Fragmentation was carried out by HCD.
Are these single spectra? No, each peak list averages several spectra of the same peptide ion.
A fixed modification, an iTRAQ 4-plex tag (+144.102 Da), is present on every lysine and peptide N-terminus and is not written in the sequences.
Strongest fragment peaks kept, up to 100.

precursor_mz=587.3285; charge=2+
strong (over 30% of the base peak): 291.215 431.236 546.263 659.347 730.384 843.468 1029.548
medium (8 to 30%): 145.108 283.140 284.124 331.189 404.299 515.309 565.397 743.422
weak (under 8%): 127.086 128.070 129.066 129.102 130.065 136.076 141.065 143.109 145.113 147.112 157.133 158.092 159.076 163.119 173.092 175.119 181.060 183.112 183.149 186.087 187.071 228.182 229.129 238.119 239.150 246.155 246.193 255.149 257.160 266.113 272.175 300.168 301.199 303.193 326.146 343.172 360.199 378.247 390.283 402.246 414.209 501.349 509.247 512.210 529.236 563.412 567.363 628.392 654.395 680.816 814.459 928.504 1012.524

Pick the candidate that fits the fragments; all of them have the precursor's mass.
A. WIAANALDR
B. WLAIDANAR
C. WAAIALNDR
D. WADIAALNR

B fits best.

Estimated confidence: firm, 99%
Assignments:
145.108 cleaved tag
158.092 y1-17
159.076 DA-28 internal
175.119 y1
186.087 AN internal
187.071 DA internal
229.129 y2-17
246.155 y2
303.193 a1
331.189 b1
343.172 y3-17
360.199 y3
414.209 y4-17
431.236 y4
515.309 b3
529.236 y5-17
546.263 y5
628.392 b4
659.347 y6
730.384 y7
743.422 b5
814.459 b6
843.468 y8
928.504 b7